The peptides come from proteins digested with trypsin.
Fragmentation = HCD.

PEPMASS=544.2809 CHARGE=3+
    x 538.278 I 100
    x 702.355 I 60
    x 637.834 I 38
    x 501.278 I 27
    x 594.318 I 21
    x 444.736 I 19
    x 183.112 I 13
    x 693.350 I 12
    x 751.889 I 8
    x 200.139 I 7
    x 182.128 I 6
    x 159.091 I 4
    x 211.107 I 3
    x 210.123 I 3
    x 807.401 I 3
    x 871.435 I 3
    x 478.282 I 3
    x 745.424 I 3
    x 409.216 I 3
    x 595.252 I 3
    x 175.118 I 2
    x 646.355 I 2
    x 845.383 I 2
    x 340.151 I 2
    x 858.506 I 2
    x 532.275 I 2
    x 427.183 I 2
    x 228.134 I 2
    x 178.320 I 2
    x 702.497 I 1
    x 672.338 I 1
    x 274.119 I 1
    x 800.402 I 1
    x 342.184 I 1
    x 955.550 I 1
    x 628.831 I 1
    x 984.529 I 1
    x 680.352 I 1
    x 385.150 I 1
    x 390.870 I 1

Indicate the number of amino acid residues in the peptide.
Residues: 13.

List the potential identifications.
1. QVESWLAQEQTRR (confidence 0.99)

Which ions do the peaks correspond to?
159.09,imm(W)
175.12,y(1)
200.14,a(2)
210.12,b(2)-H2O
211.11,b(2)-NH3
228.13,b(2)
274.12,SW internal
340.15,b(3)-NH3
409.22,y(6) 2+
427.18,b(4)-NH3
444.74,y(7) 2+
501.28,y(8) 2+
538.28,prec-H2O 3+
594.32,y(9) 2+
628.83,y(10)-H2O 2+
637.83,y(10) 2+
672.34,y(5)-NH3
693.35,y(11)-H2O 2+
702.36,y(11) 2+
751.89,y(12) 2+
800.40,y(6)-NH3
871.44,y(7)-NH3
984.53,y(8)-NH3